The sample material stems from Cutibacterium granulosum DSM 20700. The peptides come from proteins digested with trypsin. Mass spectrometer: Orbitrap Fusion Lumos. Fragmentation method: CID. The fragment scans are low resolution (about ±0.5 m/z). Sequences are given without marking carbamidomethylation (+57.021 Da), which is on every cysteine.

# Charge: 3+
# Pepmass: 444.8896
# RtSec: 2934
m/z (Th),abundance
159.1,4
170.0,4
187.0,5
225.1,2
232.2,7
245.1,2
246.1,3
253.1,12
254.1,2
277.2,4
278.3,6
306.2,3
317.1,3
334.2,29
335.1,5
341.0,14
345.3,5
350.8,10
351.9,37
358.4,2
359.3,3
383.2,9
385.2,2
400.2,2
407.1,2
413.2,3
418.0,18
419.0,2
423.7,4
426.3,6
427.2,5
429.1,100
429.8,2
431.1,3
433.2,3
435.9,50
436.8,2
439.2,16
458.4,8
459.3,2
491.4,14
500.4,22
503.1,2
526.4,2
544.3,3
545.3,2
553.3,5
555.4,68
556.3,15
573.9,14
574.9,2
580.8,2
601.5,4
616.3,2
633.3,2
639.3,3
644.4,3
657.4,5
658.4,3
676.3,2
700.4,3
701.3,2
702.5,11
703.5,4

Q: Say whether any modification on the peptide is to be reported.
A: Yes (oxidation on M2).

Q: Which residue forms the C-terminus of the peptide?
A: R, that is, arginine.

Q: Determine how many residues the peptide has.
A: 11 residues in total.

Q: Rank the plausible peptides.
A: WM(+15.99)EGIFGLHAR (0.99)

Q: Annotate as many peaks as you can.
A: 246.1 [y2+]; 277.2 [y5++]; 306.2 [a2+]; 334.2 [b2+]; 350.8 [y6++]; 383.2 [y3+]; 435.9 [y8++]; 439.2 [precursor-H2O+++]; 491.4 [y9-H2O++]; 500.4 [y9++]; 544.3 [b9++]; 553.3 [y5+]; 573.9 [y10++]; 633.3 [b5+]; 700.4 [y6+]

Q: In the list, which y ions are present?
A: y2, y3, y5, y6, y8, y9 and y10.